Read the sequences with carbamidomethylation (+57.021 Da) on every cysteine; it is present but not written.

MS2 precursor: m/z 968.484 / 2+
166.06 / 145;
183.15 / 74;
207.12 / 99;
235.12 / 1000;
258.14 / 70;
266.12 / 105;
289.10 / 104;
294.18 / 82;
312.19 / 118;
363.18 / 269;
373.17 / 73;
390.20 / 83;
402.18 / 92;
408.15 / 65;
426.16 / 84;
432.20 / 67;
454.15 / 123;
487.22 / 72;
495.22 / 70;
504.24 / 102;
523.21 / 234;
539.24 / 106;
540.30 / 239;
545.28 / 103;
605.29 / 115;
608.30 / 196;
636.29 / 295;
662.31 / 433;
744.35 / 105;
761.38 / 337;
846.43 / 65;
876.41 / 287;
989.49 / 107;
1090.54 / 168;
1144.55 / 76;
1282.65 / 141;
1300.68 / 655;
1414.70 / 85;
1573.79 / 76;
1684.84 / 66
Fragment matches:
- 390.20: y3
- 504.24: y4
- 605.29: y5
- 662.31: y6
- 761.38: y7
- 876.41: y8
- 989.49: y9
- 1090.54: y10
- 1300.68: y12
- 1573.79: y14
- 235.12: b2
- 363.18: b3
- 523.21: b4
- 636.29: b5
- 846.43: b7
- 258.14: y2-H2O
- 373.17: y3-NH3
- 487.22: y4-NH3
- 744.35: y7-NH3
- 1282.65: y12-H2O
- 1684.84: y15-NH3
- 1414.70: b13-H2O
- 207.12: a2
- 495.22: a4
- 608.30: a5
- 266.12: HQ internal
- 289.10: QC internal
- 294.18: PIT-H2O internal
- 312.19: PIT internal
- 402.18: QCL internal
- 426.16: HQC internal
- 539.24: HQCL internal
- 540.30: PITID internal
Peptide: PHQCLPITIDVGTNNEK
Estimated probability: 99%
PTMs: only the fixed ones | Monoisotopic mass: 1934.9520 Da | Matched intensity: 90% | From protein: Malic enzyme (g.35329, A0A1B6FNU9) | Order taken from the database: P1-H2, P6-I7, N15-K17

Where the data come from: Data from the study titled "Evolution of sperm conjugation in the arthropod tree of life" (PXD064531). Sample details: organism: Cuerna striata; material: spermatostyles (pooled from several males); extract: SDS-PAGE gel slice, in-gel tryptic digest; fraction: gel slice 3. Digestion protease: trypsin. Instrument of acquisition: Orbitrap Fusion Lumos.